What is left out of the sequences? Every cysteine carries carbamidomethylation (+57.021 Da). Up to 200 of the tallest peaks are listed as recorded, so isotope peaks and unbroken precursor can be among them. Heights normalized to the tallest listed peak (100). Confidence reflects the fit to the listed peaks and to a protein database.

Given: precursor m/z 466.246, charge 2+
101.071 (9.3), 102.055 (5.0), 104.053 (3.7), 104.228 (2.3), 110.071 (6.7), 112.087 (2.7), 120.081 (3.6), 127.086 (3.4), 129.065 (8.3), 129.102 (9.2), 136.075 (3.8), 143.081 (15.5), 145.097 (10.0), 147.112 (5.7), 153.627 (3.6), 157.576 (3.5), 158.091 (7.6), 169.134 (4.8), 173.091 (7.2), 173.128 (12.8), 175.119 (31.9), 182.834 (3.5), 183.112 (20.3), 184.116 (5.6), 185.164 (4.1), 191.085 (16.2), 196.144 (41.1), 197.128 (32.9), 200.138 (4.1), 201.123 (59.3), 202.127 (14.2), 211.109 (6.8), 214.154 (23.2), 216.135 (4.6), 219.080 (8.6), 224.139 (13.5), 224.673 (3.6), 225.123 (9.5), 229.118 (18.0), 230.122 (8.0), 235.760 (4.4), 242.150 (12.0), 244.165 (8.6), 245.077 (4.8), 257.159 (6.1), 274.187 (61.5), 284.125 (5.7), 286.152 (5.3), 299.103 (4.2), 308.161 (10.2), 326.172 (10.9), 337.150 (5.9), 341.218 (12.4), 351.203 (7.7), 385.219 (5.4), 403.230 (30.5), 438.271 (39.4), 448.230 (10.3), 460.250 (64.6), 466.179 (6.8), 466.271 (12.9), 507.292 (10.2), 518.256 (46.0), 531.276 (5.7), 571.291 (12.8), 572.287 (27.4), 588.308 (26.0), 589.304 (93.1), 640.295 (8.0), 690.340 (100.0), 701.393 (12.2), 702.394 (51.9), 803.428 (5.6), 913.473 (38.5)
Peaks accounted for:
690.340	y6
274.187	y2
201.123	internal EV-CO
518.256	y4
175.119	y1
403.230	y3
214.154	a2
229.118	internal EV
202.127	internal EV-CO isotope
224.139	b2-H2O
242.150	b2
326.172	b3-NH3
145.097	internal TA-CO
225.123	b2-NH3
101.071	a1
640.295	b6-H2O
158.091	y1-NH3
173.091	internal TA
211.109	internal EV-H2O
257.159	y2-NH3
803.428	y7
385.219	y3-H2O
102.055	imm. E
245.077	internal DE
112.087	imm. R-NH3
Best hit: QLTADEVR [near certain, 99%]
Mods: none
Chemical formula: C38H66N12O15
Matched intensity: 42%
Backbone bonds with an ion: 6 of 7
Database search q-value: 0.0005

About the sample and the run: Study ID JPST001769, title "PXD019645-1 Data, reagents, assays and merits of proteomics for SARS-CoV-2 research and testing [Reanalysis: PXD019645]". Protein digestion was performed with trypsin. MS instrument: Orbitrap Fusion Lumos.